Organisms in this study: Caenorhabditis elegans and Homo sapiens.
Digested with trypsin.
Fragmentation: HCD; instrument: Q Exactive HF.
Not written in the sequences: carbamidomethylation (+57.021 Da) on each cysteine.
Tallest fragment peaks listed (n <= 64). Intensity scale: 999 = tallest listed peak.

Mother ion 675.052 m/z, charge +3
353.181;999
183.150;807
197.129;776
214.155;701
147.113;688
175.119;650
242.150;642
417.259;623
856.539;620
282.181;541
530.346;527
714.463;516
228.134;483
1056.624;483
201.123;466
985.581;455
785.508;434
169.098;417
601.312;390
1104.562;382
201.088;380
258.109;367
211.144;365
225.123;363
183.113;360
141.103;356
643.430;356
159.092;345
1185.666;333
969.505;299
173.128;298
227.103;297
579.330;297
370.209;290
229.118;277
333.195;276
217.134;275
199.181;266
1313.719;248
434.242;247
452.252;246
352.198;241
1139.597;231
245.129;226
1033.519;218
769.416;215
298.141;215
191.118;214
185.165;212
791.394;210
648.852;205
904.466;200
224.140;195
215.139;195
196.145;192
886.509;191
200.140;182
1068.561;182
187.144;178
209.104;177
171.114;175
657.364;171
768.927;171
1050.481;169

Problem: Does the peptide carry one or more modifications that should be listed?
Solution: No, there is none to report.

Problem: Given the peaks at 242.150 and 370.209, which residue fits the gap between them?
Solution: The spacing of 128.059 matches glutamine (Q), whose residue mass is 128.059.

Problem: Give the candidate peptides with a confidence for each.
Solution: QLQVQIQEAEAAALLGGKR 0.99

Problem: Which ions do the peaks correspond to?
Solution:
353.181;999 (b3-NH3)
183.150;807 (?)
197.129;776 (?)
214.155;701 (a2)
147.113;688 (?)
175.119;650 (y1)
242.150;642 (b2)
417.259;623 (y4)
856.539;620 (y9)
282.181;541 (?)
530.346;527 (y5)
714.463;516 (y7)
228.134;483 (internal QV)
1056.624;483 (y11)
201.123;466 (?)
985.581;455 (y10)
785.508;434 (y8)
169.098;417 (?)
601.312;390 (?)
1104.562;382 (?)
201.088;380 (internal EA)
258.109;367 (internal QE)
211.144;365 (?)
225.123;363 (b2-NH3)
183.113;360 (?)
141.103;356 (?)
643.430;356 (y6)
159.092;345 (?)
1185.666;333 (y12)
969.505;299 (?)
173.128;298 (?)
227.103;297 (?)
579.330;297 (b5-H2O)
370.209;290 (b3)
229.118;277 (?)
333.195;276 (?)
217.134;275 (?)
199.181;266 (?)
1313.719;248 (y13)
434.242;247 (?)
452.252;246 (b4-NH3)
352.198;241 (b3-H2O)
1139.597;231 (?)
245.129;226 (?)
1033.519;218 (?)
769.416;215 (y15-NH3^2+)
298.141;215 (?)
191.118;214 (?)
185.165;212 (?)
791.394;210 (?)
648.852;205 (y13-NH3^2+)
904.466;200 (?)
224.140;195 (b2-H2O)
215.139;195 (?)
196.145;192 (?)
886.509;191 (?)
200.140;182 (internal QV-CO)
1068.561;182 (?)
187.144;178 (?)
209.104;177 (?)
171.114;175 (internal LG)
657.364;171 (y13^2+)
768.927;171 (y15-H2O^2+)
1050.481;169 (?)

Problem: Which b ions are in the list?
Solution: b2 and b3.

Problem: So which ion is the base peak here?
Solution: The peak at m/z 353.181 is assigned to b3-NH3, which represents the first 3 residues (QLQ), charge 1+ after loss of ammonia.

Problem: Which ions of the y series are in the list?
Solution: y1, y4, y5, y6, y7, y8, y9, y10, y11, y12 and y13.

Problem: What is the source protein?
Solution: Paramyosin (unc-15, P10567, Caenorhabditis elegans), residues 720 to 738.